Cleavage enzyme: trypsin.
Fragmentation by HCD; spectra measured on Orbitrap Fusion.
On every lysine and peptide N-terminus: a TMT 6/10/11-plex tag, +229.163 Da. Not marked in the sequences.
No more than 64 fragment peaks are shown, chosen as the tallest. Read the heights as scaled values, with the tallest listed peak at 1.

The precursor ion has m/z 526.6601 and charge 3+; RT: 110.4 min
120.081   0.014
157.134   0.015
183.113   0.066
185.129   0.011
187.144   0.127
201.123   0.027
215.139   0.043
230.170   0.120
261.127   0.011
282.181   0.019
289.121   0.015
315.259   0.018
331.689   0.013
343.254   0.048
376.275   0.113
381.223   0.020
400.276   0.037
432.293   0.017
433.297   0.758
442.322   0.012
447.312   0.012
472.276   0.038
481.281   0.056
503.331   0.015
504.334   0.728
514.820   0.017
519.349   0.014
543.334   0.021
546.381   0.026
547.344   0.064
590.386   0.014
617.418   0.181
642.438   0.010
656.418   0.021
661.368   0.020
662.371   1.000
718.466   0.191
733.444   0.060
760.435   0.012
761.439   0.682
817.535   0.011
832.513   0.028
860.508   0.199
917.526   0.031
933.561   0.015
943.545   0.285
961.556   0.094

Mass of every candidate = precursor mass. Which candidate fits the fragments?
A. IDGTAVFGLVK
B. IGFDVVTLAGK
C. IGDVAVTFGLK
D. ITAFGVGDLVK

B, namely IGFDVVTLAGK. The b and y ion matches total 2 for A, 13 for B, 4 for C and 2 for D.

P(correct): 0.99
Assignments: 120.08 = immonium F; 157.13 = LA-CO internal; 183.11 = VT-H2O internal; 185.13 = LA internal; 187.14 = TL-CO internal; 201.12 = VT internal; 215.14 = TL internal; 230.17 = cleaved tag; 315.26 = a(1)+; 343.25 = b(1)+; 376.28 = y(1)+; 400.28 = b(2)+; 433.30 = y(2)+; 504.33 = y(3)+; 519.35 = a(3)+; 547.34 = b(3)+; 617.42 = y(4)+; 662.37 = b(4)+; 718.47 = y(5)+; 733.44 = a(5)+; 761.44 = b(5)+; 817.54 = y(6)+; 832.51 = a(6)+; 860.51 = b(6)+; 933.56 = a(7)+; 943.55 = b(7)-H2O+; 961.56 = b(7)+